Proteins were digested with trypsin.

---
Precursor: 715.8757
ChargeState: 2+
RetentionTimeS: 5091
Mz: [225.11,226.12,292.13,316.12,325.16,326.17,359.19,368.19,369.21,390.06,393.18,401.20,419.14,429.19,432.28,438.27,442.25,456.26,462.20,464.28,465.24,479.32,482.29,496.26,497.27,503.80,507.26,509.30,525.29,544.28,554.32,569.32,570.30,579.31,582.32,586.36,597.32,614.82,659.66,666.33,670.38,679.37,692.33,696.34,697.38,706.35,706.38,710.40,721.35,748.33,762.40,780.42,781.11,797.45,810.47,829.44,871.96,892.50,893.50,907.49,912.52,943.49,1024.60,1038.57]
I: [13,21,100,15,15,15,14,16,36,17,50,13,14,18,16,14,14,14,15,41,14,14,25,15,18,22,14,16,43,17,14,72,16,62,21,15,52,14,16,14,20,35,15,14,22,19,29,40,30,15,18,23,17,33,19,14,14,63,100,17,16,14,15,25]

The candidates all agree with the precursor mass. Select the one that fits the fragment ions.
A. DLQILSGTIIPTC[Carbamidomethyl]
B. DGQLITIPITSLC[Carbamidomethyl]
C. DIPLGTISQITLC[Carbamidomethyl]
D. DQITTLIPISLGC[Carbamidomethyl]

It's C: DIPLGTISQITLC[Carbamidomethyl].

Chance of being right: 99%
Labelled peaks: y2 (292.13); b3 (326.17); int(GTIS) (359.19); int(PLGT) (369.21); y3 (393.18); a6 (569.32); b6-H2O (579.31); b6 (597.32); b7 (710.40); y6 (721.35); b8 (797.45); b9-H2O (907.49); b10 (1038.57)